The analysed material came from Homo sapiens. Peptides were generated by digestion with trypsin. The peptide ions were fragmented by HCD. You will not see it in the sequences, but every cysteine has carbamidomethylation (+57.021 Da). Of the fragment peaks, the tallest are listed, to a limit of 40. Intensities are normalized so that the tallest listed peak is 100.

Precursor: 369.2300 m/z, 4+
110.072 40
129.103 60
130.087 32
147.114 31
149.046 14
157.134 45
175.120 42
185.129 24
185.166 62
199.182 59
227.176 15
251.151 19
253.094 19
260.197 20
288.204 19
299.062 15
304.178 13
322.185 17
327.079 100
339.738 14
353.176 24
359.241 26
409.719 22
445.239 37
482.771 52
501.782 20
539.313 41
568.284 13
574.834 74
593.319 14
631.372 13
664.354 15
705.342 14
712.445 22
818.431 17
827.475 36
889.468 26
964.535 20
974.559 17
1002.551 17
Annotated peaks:
574.83 y10^2
185.17 a2
129.10 y1-H2O
482.77 y8^2
539.31 y9^2
110.07 imm(H)
827.48 y7
130.09 y1-NH3
147.11 y1
712.45 y6
260.20 y2
964.54 y8
322.19 y8^3
631.37 y11^2
Best hit: VLLALHDRAPQLK
Assignment confidence: confident, 99%
Other contenders: nothing close
Modified residues: none | Molecular formula: C67H116N20O17 | Calculated monoisotopic mass: 1472.8827 Da | Mass error: +5.5 ppm | Cleavages seen: 8 of 12 | From protein: Set1/Ash2 histone methyltransferase complex subunit ASH2 (ASH2L, Q9UBL3) | Taxon: Homo sapiens | Stretches of unproven order: V1-L2, R8-Q11